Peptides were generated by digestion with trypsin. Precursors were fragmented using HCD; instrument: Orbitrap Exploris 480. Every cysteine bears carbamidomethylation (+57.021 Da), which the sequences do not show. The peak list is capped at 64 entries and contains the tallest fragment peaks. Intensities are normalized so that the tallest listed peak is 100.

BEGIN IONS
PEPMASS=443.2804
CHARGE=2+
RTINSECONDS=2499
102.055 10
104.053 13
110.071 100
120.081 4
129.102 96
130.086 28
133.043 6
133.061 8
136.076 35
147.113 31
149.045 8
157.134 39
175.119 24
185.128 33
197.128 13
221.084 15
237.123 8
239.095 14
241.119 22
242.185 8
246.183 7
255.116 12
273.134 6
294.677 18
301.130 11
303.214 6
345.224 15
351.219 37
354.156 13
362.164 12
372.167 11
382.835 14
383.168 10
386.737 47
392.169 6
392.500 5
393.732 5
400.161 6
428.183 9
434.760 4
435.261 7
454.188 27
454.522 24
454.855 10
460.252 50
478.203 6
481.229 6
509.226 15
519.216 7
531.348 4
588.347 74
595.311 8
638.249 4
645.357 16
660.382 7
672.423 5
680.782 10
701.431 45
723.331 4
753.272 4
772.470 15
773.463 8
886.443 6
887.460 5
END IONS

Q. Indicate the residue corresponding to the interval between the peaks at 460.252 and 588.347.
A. The gap is 128.095, which matches lysine (K), residue mass 128.095.

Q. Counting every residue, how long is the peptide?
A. A total of 8 residues.

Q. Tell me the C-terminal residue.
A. R (arginine).

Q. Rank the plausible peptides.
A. LAIKDVAR
How sure: 99%
Alternative assignments: none

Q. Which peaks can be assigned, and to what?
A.
175.119	y1
345.224	y3
460.252	y4
588.347	y5
294.677	y5²⁺
701.431	y6
351.219	y6²⁺
772.470	y7
386.737	y7²⁺
185.128	b2
157.134	a2

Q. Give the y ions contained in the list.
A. y1, y3, y4, y5, y6 and y7.

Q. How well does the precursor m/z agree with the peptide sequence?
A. Calculation gives m/z 443.2795, hence an error of +2.1 ppm.

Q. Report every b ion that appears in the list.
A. b2.

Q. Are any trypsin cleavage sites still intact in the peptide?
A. The count is 1, after K4.